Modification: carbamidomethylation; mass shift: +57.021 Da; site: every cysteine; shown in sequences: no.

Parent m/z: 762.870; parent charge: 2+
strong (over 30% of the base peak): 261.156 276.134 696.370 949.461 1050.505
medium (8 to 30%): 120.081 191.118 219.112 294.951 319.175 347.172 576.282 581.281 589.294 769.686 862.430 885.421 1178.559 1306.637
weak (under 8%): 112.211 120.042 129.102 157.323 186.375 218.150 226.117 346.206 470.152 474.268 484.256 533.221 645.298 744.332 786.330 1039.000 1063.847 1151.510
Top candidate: AFGAQTSTTADQGAAK (confidence 99%)
Monoisotopic mass: 1523.7216 Da | Share of listed intensity explained: 55% | Bond coverage: 10 of 15 | Neutral mass: 1523.725 Da | Order not shown by the fragments: A1-F2, T8-A10, G13-A14, A15-K16
Fragment assignments:
ion	m/z
Imm-F	120.08
y1-H2O	129.10
a2	191.12
y2	218.15
b2	219.11
b3	276.13
a4	319.18
y4	346.21
b4	347.17
y5	474.27
b6	576.28
y12-NH3 2+	581.28
y6	589.29
b7-H2O	645.30
y9	862.43
y10	949.46
y11	1050.51
y12	1178.56
y14	1306.64

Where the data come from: The sample analysed here came from Homo sapiens. Peptides were fragmented with HCD.